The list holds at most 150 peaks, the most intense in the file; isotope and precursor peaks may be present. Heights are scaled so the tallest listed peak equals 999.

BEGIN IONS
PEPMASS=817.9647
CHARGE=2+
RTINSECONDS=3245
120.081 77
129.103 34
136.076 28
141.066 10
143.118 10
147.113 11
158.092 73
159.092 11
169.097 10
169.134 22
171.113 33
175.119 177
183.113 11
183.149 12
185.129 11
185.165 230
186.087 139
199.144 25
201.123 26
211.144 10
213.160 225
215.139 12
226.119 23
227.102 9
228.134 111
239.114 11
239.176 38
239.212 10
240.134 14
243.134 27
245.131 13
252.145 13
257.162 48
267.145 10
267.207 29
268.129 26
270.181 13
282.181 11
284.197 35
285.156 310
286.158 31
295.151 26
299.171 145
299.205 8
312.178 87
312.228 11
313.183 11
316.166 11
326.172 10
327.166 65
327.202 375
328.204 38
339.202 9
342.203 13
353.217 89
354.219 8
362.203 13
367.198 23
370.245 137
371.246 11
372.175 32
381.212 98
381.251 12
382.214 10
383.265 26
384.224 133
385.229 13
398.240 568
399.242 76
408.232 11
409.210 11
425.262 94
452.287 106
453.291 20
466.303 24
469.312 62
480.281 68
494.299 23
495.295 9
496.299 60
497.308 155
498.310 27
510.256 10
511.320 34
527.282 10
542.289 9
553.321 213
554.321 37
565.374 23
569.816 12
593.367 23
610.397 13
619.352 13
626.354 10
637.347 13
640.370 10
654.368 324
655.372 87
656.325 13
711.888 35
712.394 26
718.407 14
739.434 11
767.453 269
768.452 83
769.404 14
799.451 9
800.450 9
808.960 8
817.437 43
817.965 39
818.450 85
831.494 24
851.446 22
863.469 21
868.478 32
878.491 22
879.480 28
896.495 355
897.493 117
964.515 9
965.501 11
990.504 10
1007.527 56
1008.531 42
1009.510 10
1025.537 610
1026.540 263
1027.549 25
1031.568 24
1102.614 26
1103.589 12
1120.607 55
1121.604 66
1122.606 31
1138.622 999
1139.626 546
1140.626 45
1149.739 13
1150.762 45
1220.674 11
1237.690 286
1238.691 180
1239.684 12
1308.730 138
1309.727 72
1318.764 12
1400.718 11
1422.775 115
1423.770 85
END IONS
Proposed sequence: VLNAVLEEITGALHR, high, 99%
Molecular formula: C72H123N21O22
Calculated monoisotopic mass: 1633.9152 Da
Mass error: -0.2 ppm
Intensity explained: 84%
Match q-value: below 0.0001
Measured neutral mass: 1633.915 Da
Order not shown by the fragments: V1-L2
Labelled peaks: 175.12 is y1 +R, 312.18 is y2 +H, 425.26 is y3 +L, 496.30 is y4 +A, 553.32 is y5 +G, 654.37 is y6 +T, 767.45 is y7 +I, 896.50 is y8 +E, 1025.54 is y9 +E, 1138.62 is y10 +L, 569.82 is y10^2+, 1237.69 is y11 +V, 619.35 is y11^2+, 1308.73 is y12 +A, 1422.78 is y13 +N, 711.89 is y13^2+, 213.16 is b2 +VL, 327.20 is b3 +N, 398.24 is b4 +A, 497.31 is b5 +V, 610.40 is b6 +L, 739.43 is b7 +E, 868.48 is b8 +E, 158.09 is y1-NH3, 295.15 is y2-NH3, 408.23 is y3-NH3, 637.35 is y6-NH3, 878.49 is y8-H2O, 1007.53 is y9-H2O, 1120.61 is y10-H2O, 1220.67 is y11-NH3, 381.21 is b4-NH3, 480.28 is b5-NH3, 593.37 is b6-NH3, 851.45 is b8-NH3, 185.17 is a2, 299.21 is a3, 370.25 is a4, 469.31 is a5, 808.96 is precursor-H2O^2+, 817.97 is precursor^2+, 143.12 is int AV-CO, 171.11 is int AV, 185.13 is int AL, 186.09 is int NA, 215.14 is int IT, 228.13 is int LN, 243.13 is int LE, 284.20 is int AVL, 285.16 is int NAV, 299.17 is int LNA, 342.20 is int VLE, 372.18 is int LEE, 286.16 is int NAV isotope, 313.18 is y2 isotope, 328.20 is b3 isotope, 371.25 is a4 isotope, 382.21 is b4-NH3 isotope, 399.24 is b4 isotope, 498.31 is b5 isotope, 554.32 is y5 isotope, 655.37 is y6 isotope, 712.39 is y13^2+ isotope, 768.45 is y7 isotope, 897.49 is y8 isotope, 1008.53 is y9-H2O isotope, 1026.54 is y9 isotope, 1027.55 is y9 2nd isotope, 1121.60 is y10-H2O isotope, 1122.61 is y10-H2O 2nd isotope, 1139.63 is y10 isotope, 1140.63 is y10 2nd isotope, 1238.69 is y11 isotope, 1239.68 is y11 2nd isotope, 1309.73 is y12 isotope, 1423.77 is y13 isotope

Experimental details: enzyme=trypsin. Acquisition was done on Q Exactive.